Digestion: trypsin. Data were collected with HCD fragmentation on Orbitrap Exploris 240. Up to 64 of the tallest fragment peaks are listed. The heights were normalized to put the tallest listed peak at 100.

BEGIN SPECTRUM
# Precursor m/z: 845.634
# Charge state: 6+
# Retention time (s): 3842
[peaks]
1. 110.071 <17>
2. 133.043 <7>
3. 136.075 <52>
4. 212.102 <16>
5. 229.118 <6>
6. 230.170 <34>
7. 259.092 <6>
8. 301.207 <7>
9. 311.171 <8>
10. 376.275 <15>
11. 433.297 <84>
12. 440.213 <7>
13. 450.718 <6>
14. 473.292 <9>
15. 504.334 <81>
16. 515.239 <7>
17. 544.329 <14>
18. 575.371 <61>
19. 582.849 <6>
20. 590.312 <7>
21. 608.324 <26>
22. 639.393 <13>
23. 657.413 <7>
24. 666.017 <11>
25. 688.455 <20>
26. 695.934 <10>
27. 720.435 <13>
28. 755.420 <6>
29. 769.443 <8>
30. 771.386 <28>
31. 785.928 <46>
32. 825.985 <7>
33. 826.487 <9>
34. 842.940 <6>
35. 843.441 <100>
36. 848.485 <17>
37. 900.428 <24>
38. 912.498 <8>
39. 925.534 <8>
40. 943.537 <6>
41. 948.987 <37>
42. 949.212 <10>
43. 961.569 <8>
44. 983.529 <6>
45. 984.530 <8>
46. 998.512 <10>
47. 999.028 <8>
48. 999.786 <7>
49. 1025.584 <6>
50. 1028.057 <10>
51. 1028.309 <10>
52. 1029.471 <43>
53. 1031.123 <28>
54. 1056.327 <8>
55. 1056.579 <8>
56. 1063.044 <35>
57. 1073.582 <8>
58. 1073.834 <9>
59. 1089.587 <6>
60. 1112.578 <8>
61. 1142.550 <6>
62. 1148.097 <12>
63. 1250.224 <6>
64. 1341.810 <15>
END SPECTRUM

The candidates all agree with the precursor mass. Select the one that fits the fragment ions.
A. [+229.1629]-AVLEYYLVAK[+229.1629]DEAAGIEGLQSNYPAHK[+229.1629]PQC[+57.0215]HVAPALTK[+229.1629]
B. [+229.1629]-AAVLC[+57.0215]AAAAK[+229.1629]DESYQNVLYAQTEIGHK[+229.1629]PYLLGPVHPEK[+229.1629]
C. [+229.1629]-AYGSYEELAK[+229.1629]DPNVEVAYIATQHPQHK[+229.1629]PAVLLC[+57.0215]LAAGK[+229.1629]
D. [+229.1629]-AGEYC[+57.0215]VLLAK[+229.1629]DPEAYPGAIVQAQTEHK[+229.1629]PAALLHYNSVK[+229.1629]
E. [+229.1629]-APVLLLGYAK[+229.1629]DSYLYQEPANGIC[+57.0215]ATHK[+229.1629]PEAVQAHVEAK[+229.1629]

Result: C, [+229.1629]-AYGSYEELAK[+229.1629]DPNVEVAYIATQHPQHK[+229.1629]PAVLLC[+57.0215]LAAGK[+229.1629].

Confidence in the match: confident, 99%
Annotated peaks: 110.071 = imm(H), 133.043 = imm(C(cam)), 136.075 = imm(Y), 212.102 = internal PN, 229.118 = internal VE, 230.170 = tag ion, 259.092 = internal EE, 301.207 = b(1), 311.171 = internal PNV, 376.275 = y(1), 433.297 = y(2), 440.213 = internal PNVE, 473.292 = internal K[+229.1629]D, 504.334 = y(3), 544.329 = internal AK[+229.1629]D, 575.371 = y(4), 590.312 = b(4)-H2O, 608.324 = b(4), 657.413 = internal LAK[+229.1629]D, 688.455 = y(5), 720.435 = internal PQHK[+229.1629], 771.386 = b(5), 785.928 = b(10)++, 843.441 = b(11)++, 848.485 = y(6), 900.428 = b(6), 925.534 = y(21)+++, 948.987 = b(13)++, 949.212 = y(22)+++, 961.569 = y(7), 1029.471 = b(7), 1031.123 = y(15)++, 1063.044 = b(15)++, 1112.578 = b(16)++, 1142.550 = b(8), 1148.097 = b(17)++, 1341.810 = y(11)